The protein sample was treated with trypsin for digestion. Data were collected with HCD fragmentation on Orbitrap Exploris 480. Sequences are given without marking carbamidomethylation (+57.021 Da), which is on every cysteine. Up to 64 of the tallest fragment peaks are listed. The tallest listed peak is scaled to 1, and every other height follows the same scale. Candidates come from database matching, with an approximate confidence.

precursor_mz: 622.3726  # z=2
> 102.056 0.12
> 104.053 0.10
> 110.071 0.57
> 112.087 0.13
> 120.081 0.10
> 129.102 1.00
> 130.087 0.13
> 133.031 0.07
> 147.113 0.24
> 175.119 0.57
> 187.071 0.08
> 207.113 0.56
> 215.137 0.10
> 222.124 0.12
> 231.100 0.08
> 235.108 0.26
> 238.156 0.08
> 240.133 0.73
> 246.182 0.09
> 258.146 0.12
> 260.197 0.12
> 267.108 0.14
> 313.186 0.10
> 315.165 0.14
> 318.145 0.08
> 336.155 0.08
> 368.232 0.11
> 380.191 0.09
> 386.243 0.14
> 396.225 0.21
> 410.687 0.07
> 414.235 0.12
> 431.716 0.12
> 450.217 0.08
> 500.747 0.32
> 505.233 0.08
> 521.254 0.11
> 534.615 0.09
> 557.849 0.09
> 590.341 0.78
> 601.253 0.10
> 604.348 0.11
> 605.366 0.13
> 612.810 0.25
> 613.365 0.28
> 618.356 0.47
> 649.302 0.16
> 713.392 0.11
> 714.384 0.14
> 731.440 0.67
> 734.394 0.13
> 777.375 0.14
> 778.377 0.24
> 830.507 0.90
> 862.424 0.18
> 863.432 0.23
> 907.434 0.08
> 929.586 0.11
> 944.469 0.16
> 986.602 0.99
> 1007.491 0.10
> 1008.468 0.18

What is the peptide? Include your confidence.
EKGVVLSEVKR
Reliability: 99%
Close rivals: none in contention

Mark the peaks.
175.119,y1
618.356,y5
731.440,y6
830.507,y7
929.586,y8
986.602,y9
557.849,y10²⁺
258.146,b2
315.165,b3
414.235,b4
240.133,b2-H2O
396.225,b4-H2O
102.056,a1
613.365,parent-H2O²⁺
112.087,Imm-R-NH3

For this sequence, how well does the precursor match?
The calculated value is m/z 622.3721, and the resulting error is +0.9 ppm.

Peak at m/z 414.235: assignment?
Identity of m/z 414.235: b4 - the first 4 residues (EKGV), charge 1+.

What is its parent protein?
D-3-phosphoglycerate dehydrogenase (RL3960, Q1MC81, Rhizobium johnstonii), residues 395 to 405 (shared; other genes: 4).

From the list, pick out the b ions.
b2, b3 and b4.